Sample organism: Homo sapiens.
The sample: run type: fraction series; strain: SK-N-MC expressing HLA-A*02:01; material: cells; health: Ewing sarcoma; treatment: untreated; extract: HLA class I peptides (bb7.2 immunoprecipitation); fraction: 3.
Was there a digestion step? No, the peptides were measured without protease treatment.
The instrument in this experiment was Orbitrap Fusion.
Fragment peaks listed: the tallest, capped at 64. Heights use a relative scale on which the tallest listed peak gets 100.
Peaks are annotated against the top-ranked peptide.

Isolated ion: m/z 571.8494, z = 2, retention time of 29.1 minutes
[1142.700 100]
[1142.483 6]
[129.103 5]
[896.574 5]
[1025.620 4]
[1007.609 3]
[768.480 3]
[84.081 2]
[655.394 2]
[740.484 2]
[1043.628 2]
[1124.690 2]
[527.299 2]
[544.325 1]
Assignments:
b4+	527.30
b5+ +K	655.39
b6+ +L	768.48
b7+ +K	896.57
b8+ +E	1025.62
b8-H2O+	1007.61
a6+	740.48
p+	1142.70
imm(K-NH3)	84.08
Call: RQLEKLKEV, 85%
Elemental formula: C50H91N15O15
Error: +2.0 ppm
Matched intensity: 88%
Cleavages seen: 5 of 8
From protein: THAP domain-containing protein 1 (THAP1, Q9NVV9)
Measured neutral mass: 1141.684 Da